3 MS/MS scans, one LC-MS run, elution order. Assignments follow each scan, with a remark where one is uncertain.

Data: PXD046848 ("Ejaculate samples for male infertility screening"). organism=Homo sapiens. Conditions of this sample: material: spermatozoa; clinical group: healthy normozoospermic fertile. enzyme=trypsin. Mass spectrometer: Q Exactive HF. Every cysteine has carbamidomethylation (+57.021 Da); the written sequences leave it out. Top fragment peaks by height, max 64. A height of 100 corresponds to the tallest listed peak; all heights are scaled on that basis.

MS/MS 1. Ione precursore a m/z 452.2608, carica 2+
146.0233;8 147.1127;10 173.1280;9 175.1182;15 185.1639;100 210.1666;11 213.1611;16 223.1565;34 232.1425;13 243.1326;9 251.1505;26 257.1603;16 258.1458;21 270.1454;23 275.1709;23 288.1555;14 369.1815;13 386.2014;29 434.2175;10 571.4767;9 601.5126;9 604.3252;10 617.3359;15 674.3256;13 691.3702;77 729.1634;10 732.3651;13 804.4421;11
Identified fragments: 147.1127 -> y1, 275.1709 -> y2, 604.3252 -> y5, 691.3702 -> y6, 804.4421 -> y7, 213.1611 -> b2, 257.1603 -> y2-H2O, 258.1458 -> y2-NH3, 386.2014 -> y3-H2O, 674.3256 -> y6-NH3, 185.1639 -> a2, 243.1326 -> internal-IE, 270.1454 -> internal-ISS-H2O, 288.1555 -> internal-ISS
Top candidate: VISSIEQK (tentative); VLSSIEQK (tentative)

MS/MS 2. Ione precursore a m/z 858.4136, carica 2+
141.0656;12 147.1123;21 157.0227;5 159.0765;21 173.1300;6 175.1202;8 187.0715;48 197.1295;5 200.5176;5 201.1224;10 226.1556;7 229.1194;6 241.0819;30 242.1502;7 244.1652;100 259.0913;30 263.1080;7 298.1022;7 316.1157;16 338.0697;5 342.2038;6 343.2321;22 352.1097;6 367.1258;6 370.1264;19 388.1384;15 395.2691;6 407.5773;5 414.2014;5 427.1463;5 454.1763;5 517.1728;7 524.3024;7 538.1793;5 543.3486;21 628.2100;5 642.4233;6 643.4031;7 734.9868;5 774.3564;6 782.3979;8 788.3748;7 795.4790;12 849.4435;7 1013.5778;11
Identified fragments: 147.1123 -> y1, 244.1652 -> y2, 343.2321 -> y3, 543.3486 -> y5, 642.4233 -> y6, 1013.5778 -> y9, 187.0715 -> b2, 316.1157 -> b3, 226.1556 -> y2-H2O, 298.1022 -> b3-H2O, 427.1463 -> b4-H2O, 159.0765 -> a2, 173.1300 -> internal-VT-CO, 197.1295 -> internal-VP, 201.1224 -> internal-VT, 241.0819 -> internal-EE-H2O, 259.0913 -> internal-EE, 342.2038 -> internal-ELV, 517.1728 -> internal-EEEE
Top candidate: GEEEEEEELVTVVPK (firm)
Matched intensity: 67%
Protein: Radial spoke head 1 homolog (RSPH1, Q8WYR4)

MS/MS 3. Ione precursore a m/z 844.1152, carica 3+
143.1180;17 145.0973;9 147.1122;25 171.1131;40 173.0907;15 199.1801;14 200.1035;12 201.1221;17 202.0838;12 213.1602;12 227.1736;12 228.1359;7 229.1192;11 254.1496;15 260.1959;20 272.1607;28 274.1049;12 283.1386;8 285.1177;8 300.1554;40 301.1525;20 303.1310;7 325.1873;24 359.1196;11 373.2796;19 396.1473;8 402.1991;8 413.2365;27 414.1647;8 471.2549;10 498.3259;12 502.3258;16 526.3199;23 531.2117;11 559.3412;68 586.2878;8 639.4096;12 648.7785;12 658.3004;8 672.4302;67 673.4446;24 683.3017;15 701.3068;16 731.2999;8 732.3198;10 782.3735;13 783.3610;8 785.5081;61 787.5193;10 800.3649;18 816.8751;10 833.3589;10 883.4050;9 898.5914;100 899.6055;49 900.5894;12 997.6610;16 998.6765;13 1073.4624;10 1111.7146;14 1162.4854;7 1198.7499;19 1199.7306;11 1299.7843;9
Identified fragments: 147.1122 -> y1, 260.1959 -> y2, 373.2796 -> y3, 502.3258 -> y4, 559.3412 -> y5, 672.4302 -> y6, 785.5081 -> y7, 898.5914 -> y8, 997.6610 -> y9, 1111.7146 -> y10, 1198.7499 -> y11, 1299.7843 -> y12, 171.1131 -> b2, 272.1607 -> b3, 471.2549 -> b5, 586.2878 -> b6, 701.3068 -> b7, 800.3649 -> b8, 1073.4624 -> b11, 254.1496 -> b3-H2O, 325.1873 -> b4-H2O, 683.3017 -> b7-H2O, 782.3735 -> b8-H2O, 783.3610 -> b8-NH3, 883.4050 -> b9-H2O, 143.1180 -> a2, 145.0973 -> internal-AT-CO, 173.0907 -> internal-AT, 199.1801 -> internal-LI-CO, 200.1035 -> internal-AQ, 201.1221 -> internal-VT, 213.1602 -> internal-VL, 227.1736 -> internal-LI, 274.1049 -> internal-TGD, 285.1177 -> internal-TSN-H2O, 300.1554 -> internal-IGE, 303.1310 -> internal-TSN, 359.1196 -> internal-QDD, 402.1991 -> internal-TSNV, 413.2365 -> internal-IIGE
Top candidate: VATAQDDVTGDGTTSNVLIIGELLK (firm)
Matched intensity: 73%
Protein: T-complex protein 1 subunit zeta-2 (CCT6B, Q92526)